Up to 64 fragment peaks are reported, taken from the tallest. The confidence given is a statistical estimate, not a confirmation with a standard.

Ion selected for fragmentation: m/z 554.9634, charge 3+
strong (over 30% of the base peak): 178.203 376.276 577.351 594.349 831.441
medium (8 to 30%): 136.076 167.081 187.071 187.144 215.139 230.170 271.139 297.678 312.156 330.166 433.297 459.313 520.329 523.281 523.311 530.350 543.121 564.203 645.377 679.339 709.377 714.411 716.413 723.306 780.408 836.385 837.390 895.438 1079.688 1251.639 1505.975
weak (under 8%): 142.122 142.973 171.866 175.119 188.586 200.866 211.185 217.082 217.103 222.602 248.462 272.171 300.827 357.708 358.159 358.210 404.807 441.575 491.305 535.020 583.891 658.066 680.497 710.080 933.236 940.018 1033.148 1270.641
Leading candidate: AAQAHEDIIHGSGK(tmt) (99%)
Modifications: a TMT 6/10/11-plex tag on K14
Theoretical neutral mass: 1661.8688 Da
Bonds covered: 8 of 13
From protein: Quinone oxidoreductase (Cryz, P47199)
Protein positions: 310-323
Neutral mass: 1661.868 Da
Order not shown by the fragments: A1-Q3, A4-D7
Ions assigned: 230.17 = intact tag; 271.14 = b3; 357.71 = y5++; 358.16 = EDI internal; 376.28 = y1; 433.30 = y2; 520.33 = y3; 577.35 = y4; 714.41 = y5; 723.31 = b7; 836.39 = b8

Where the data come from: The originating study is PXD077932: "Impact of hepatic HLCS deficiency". The sample originates from Mus musculus. Proteins were digested with trypsin. Fragmentation was carried out by HCD, with Orbitrap Fusion Lumos as the instrument.